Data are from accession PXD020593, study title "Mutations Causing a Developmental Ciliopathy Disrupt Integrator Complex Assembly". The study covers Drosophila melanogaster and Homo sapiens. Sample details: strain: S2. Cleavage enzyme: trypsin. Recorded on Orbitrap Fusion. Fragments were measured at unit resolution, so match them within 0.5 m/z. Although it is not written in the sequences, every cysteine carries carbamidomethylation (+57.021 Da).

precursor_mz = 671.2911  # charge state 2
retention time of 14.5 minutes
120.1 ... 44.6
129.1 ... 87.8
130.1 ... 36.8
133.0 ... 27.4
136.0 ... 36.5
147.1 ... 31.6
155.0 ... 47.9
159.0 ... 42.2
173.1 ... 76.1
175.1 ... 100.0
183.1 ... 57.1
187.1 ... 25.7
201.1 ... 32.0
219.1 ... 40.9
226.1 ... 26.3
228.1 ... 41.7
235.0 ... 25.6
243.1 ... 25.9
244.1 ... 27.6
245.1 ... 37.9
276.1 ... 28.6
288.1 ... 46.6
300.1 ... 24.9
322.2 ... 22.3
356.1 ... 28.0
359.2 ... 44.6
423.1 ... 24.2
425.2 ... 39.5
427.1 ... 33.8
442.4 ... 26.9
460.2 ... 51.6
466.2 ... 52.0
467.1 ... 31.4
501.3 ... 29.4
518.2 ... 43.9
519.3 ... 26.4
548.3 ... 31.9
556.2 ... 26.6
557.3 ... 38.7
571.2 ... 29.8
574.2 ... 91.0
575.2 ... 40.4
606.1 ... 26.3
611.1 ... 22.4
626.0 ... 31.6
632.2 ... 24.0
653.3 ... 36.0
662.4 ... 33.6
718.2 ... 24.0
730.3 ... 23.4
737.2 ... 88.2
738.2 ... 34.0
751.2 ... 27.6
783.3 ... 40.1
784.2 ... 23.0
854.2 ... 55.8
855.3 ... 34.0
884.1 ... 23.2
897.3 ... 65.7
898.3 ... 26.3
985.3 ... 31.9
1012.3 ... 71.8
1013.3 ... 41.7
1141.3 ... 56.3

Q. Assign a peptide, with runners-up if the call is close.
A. {"EAEDCYNTALR": "99%"}

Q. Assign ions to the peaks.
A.
y1	175.1
y2	288.1
y3	359.2
y4	460.2
y5	574.2
y6	737.2
y7	897.3
y8	1012.3
y9	1141.3
y9^2	571.2
b2	201.1
y5-H2O	556.2
b4-H2O	427.1
a2	173.1
p-H2O^2	662.4
Y immonium	136.0
y5+i	575.2
y6+i	738.2
y7+i	898.3
y8+i	1013.3

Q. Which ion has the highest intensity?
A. The ion observed at m/z 175.1 is y1. It represents the last residue (R), charge 1+.